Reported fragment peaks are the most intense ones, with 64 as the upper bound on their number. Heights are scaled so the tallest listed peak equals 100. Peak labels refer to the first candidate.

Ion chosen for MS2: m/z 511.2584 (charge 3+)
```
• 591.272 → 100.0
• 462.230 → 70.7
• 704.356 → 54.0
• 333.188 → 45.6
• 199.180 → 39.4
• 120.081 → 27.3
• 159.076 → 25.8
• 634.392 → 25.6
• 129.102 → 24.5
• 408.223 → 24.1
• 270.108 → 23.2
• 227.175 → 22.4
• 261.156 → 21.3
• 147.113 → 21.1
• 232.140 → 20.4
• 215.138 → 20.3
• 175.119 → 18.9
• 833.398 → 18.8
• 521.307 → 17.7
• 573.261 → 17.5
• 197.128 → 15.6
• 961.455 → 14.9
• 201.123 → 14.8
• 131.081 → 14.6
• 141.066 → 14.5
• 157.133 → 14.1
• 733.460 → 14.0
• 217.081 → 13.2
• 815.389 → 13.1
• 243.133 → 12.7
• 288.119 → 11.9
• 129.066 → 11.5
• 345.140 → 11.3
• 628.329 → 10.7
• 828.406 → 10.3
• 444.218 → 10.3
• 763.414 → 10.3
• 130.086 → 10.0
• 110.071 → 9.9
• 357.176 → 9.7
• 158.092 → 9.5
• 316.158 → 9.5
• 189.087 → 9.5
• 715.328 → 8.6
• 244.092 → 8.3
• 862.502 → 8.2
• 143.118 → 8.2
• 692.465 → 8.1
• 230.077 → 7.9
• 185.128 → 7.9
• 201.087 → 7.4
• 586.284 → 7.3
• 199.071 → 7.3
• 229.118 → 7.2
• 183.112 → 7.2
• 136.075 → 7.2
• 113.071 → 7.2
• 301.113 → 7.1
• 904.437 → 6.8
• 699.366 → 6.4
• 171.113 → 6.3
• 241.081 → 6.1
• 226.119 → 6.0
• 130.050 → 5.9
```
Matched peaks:
| m/z | ion |
|---|---|
| 175.119 | y1 |
| 232.140 | y2 |
| 333.188 | y3 |
| 462.230 | y4 |
| 591.272 | y5 |
| 704.356 | y6 |
| 833.398 | y7 |
| 904.437 | y8 |
| 961.455 | y9 |
| 227.175 | b2 |
| 628.329 | b7 |
| 699.366 | b8 |
| 828.406 | b9 |
| 158.092 | y1-NH3 |
| 316.158 | y3-NH3 |
| 444.218 | y4-H2O |
| 573.261 | y5-H2O |
| 815.389 | y7-H2O |
| 199.180 | a2 |
| 129.066 | int GA |
| 143.118 | int LG-CO |
| 171.113 | int LG |
| 189.087 | int DT-CO |
| 199.071 | int DT-H2O |
| 201.087 | int AE |
| 215.138 | int EL-CO |
| 217.081 | int DT |
| 243.133 | int EL |
| 244.092 | int GAD |
| 345.140 | int GADT |
| 357.176 | int LGAD |
Proposed peptide: ILGADTGAELEETGR, probability 99%
Mods: none
Calculated monoisotopic mass: 1530.7526 Da
Precursor mass error: +0.5 ppm
Intensity explained: 59%
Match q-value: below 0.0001
Protein's organism: Danio rerio
Likely interfering peptide: ASEVLLFNK (2+, m/z 510.79): y1 147.113, b2 159.076, y2 261.156, b3 288.119, y3 408.223, y4 521.307, y5 634.392, y6 733.460, y7 862.502

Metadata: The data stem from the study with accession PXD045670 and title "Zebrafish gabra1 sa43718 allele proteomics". Species: Danio rerio. Experimental condition: material: whole brain homogenate. Digestion protease: trypsin. Instrument used: Q Exactive.